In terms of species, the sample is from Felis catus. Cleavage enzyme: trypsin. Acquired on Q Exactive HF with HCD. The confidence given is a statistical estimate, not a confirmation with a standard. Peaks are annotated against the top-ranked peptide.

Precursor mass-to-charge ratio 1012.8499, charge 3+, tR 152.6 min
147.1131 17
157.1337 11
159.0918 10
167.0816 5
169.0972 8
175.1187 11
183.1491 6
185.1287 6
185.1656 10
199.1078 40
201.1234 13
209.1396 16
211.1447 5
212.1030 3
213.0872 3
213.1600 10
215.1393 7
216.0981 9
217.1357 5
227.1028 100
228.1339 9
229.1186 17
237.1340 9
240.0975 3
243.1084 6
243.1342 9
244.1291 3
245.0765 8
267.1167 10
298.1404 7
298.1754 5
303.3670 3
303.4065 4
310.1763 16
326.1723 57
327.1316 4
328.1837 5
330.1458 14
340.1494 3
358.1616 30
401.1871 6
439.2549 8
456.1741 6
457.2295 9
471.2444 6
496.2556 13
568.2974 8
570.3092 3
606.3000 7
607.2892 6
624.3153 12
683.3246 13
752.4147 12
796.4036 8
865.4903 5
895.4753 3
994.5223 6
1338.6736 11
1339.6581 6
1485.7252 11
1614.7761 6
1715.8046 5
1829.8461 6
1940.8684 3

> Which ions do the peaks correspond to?
y1 +K (147.1131); y2 +Y (310.1763); y3 +W (496.2556); y4 +Q (624.3153); y6 +LK (865.4903); y7 +E (994.5223); y10 +SEQ (1338.6736); y11 +F (1485.7252); y12 +E (1614.7761); y13 +T (1715.8046); y14 +N (1829.8461); b2 +LA (185.1287); b7 (752.4147); y4-18 (606.3000); y4-17 (607.2892); y15-17 (1940.8684); a2 (157.1337); internal APE (298.1404); internal PEV (326.1723); internal DLV (328.1837); internal LED-18 (340.1494); internal LED (358.1616); internal PEVL (439.2549); internal VLED (457.2295); internal EVLE (471.2444); internal PEVLE (568.2974); internal PEVLED (683.3246); immonium W (159.0918)

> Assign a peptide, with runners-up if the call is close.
{"LAPEVLEDLVQNTEFSEQELKQWYK": "very high"}

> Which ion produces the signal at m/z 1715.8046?
The peak at m/z 1715.8046 is the ion y13, which here means the last 13 residues (TEFSEQELKQWYK), charge 1+.